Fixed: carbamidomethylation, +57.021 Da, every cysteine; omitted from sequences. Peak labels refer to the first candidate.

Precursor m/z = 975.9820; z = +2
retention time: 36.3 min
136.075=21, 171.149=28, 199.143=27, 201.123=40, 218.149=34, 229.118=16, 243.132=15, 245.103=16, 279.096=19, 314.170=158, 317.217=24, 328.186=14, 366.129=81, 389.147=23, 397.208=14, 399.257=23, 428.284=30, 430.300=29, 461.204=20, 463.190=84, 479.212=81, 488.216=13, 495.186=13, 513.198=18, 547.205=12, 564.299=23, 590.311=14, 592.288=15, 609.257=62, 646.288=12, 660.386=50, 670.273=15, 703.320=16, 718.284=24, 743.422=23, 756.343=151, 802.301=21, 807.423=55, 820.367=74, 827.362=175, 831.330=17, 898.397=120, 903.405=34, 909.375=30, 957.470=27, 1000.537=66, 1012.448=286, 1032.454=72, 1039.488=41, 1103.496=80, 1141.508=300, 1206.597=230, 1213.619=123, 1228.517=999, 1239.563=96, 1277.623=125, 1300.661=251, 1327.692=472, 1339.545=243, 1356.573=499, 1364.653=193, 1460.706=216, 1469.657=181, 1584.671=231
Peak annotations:
mz,ion
171.149,a2
199.143,b2
201.123,y2-NH3
218.149,y2
314.170,b3
317.217,y3
430.300,y4
660.386,y6
743.422,y7-CH4SO
807.423,y7
1206.597,y11
1277.623,y12
1300.661,y13-CH4SO
1364.653,y13
1460.706,y14-CH4SO
Rank 1: VVDLCSAGDNLM[Oxidation]TELVAK
ID confidence: 99%
Modifications: oxidation on M12; Molecular formula: C81H139N21O30S2; Calculated mass: 1949.9438 Da; Bonds covered: 10 of 17; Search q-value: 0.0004; Source protein: Peptidase M24 domain-containing protein (PPAR00522_LOCUS16240, A0A7S0V915); Protein positions: 48-65; Precursor neutral mass: 1949.949 Da

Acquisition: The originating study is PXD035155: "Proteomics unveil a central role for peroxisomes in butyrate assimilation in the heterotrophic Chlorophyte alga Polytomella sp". Species sampled: Polytomella sp. SAG 198.80. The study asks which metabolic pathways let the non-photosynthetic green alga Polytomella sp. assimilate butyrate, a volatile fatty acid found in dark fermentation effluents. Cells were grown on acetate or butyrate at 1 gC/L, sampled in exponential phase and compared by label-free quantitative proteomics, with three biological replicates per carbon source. Sample conditions: strain: SAG 198.80; material: cells; medium: HBP medium with butyrate (1 gC/L); time: exponential growth phase. Digestion protease: trypsin. Spectra from Q Exactive HF.